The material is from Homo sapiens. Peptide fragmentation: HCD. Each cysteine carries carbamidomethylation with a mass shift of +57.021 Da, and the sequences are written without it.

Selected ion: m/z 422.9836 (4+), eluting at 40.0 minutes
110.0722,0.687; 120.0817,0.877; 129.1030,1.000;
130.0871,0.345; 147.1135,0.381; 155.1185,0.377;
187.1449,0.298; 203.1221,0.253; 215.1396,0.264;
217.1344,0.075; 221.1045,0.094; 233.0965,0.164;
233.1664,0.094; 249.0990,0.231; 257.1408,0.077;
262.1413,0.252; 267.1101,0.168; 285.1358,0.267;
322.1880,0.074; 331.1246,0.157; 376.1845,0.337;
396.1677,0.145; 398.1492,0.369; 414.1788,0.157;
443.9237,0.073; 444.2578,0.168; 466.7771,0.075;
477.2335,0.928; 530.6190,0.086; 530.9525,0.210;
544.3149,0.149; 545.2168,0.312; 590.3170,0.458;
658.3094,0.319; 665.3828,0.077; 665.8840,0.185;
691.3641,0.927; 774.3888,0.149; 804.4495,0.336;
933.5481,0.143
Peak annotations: 147.1135 [y(1) +K]; 262.1413 [y(2) +D]; 376.1845 [y(3) +N]; 477.2335 [y(4) +T]; 590.3170 [y(5) +I]; 691.3641 [y(6) +T]; 804.4495 [y(7) +I]; 466.7771 [y(8)^2+ +K]; 129.1030 [y(1)-H2O]; 130.0871 [y(1)-NH3]; 331.1246 [int(TND)]
Ranking:
* (ac)-RSTGKANKITITNDK [90%]
Mass error: -9.7 ppm | Cleavages seen: 8 of 14 | Protein: Heat shock 70 kDa protein 6 (HSPA6, P17066) | Residues: 495-509 | Species: Homo sapiens | Measured neutral mass: 1687.905 Da